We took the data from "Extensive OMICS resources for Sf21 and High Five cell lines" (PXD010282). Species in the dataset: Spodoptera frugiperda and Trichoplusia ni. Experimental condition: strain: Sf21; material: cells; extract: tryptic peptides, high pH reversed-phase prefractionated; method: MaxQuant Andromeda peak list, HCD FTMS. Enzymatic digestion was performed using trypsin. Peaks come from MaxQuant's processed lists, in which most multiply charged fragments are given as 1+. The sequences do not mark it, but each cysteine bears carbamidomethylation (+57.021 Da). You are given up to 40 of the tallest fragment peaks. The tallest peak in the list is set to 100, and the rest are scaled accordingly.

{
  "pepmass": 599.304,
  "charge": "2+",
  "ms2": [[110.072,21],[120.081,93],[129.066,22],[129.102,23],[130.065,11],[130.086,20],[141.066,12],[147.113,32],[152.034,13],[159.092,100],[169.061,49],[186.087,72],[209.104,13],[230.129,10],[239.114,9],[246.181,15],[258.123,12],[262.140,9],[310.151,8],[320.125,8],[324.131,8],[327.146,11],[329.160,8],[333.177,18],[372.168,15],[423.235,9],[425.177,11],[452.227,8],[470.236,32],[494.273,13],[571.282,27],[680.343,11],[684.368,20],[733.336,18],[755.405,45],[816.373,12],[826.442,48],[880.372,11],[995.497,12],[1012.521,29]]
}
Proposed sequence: GQWAALTHADK
Reliability: secure, 99%
Modifications: none; Chemical formula: C53H80N16O16; Monoisotopic mass: 1196.5938 Da; Share of listed intensity explained: 73%; Backbone bonds with an ion: 9 of 10; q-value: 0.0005; Precursor neutral mass: 1196.593 Da; Order not shown by the fragments: G1-Q2
Annotated peaks: 147.113: y1 | 262.140: y2 | 333.177: y3 | 470.236: y4 | 571.282: y5 | 684.368: y6 | 755.405: y7 | 826.442: y8 | 1012.521: y9 | 186.087: b2 | 372.168: b3 | 129.102: y1-H2O | 130.086: y1-NH3 | 452.227: y4-H2O | 995.497: y9-NH3 | 169.061: b2-NH3 | 209.104: internal HA | 230.129: internal WA-CO | 239.114: internal TH | 258.123: internal WA | 310.151: internal THA | 324.131: internal HAD | 329.160: internal WAA | 423.235: internal ALTH | 425.177: internal THAD | 110.072: immonium H | 159.092: immonium W